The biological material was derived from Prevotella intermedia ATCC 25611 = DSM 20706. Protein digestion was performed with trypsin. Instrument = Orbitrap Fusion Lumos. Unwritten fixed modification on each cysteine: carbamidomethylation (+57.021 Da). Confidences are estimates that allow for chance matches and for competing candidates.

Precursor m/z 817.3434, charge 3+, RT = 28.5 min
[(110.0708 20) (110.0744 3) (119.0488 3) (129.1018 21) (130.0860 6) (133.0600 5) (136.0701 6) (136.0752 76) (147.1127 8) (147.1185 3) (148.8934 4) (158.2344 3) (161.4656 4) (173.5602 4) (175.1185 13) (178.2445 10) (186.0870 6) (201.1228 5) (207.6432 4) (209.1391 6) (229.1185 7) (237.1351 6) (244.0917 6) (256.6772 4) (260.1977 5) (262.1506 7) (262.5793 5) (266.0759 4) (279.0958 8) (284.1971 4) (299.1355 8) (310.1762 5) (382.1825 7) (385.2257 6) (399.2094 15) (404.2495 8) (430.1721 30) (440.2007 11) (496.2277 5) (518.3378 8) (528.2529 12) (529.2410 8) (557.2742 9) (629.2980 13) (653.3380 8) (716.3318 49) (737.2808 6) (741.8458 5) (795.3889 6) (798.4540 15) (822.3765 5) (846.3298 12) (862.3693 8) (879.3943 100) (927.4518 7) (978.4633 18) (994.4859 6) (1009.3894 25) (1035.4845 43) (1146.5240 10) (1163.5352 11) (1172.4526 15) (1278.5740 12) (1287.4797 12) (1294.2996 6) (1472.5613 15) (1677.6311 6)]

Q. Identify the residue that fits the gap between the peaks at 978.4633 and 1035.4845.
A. For a gap of 57.0212, the match is glycine (G), with residue mass 57.0215.

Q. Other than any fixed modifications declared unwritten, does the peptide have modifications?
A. Yes, it has deamidation on N5.

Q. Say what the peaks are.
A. y1 = 175.1185, y2 = 262.1506, y3 = 399.2094, y4 = 528.2529, y5 = 629.2980, y6 = 716.3318, y7 = 879.3943, y7^2+ = 440.2007, y8 = 978.4633, y9 = 1035.4845, y10 = 1163.5352, y11 = 1278.5740, b3 = 430.1721, b4 = 529.2410, b7 = 846.3298, b8 = 1009.3894, b9 = 1172.4526, b10 = 1287.4797, b12 = 1472.5613, y3-NH3 = 382.1825, y7-NH3 = 862.3693, y10-NH3 = 1146.5240, internal QG = 186.0870, internal HV-CO = 209.1391, internal HV = 237.1351, internal DQ = 244.0917, internal DY = 279.0958, imm H = 110.0708, imm Y = 136.0752

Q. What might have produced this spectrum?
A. YEHVN(+0.98)SDYYDQGVYSTEHSR (0.95)

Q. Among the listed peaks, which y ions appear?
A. y1, y2, y3, y4, y5, y6, y7, y8, y9, y10 and y11.

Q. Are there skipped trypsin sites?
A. Missed sites: 0.

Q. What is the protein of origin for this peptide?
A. TonB-dependent receptor (CTM62_03180, A0A2D3L5G3), residues 481 to 500; the same sequence is also encoded elsewhere (other genes: 9).

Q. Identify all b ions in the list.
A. b3, b4, b7, b8, b9, b10 and b12.